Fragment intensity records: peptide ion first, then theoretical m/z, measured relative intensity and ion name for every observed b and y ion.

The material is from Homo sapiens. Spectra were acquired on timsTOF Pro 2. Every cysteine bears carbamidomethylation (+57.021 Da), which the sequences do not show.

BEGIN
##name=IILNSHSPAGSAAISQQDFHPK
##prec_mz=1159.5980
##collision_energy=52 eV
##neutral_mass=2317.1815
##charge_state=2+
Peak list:
m=771.378 h=100 <y6>
m=765.425 h=61 <b7>
m=862.478 h=58 <b8>
m=678.393 h=52 <b6>
m=986.469 h=52 <y8>
m=1640.803 h=30 <y16>
m=1328.659 h=18 <y12>
m=528.293 h=17 <y4>
END

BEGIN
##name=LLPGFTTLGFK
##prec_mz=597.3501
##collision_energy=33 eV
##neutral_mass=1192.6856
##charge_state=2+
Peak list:
m=666.382 h=100 <y6>
m=351.203 h=44 <y3>
m=870.472 h=43 <y8>
m=813.451 h=37 <y7>
m=464.287 h=35 <y4>
m=967.525 h=25 <y9>
END

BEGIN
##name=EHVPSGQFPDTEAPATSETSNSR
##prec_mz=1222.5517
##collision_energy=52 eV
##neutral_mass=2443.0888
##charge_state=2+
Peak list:
m=882.410 h=100 <b8>
m=780.348 h=80 <y7>
m=366.177 h=77 <b3>
m=979.463 h=28 <b9>
m=1249.566 h=7 <y12>
END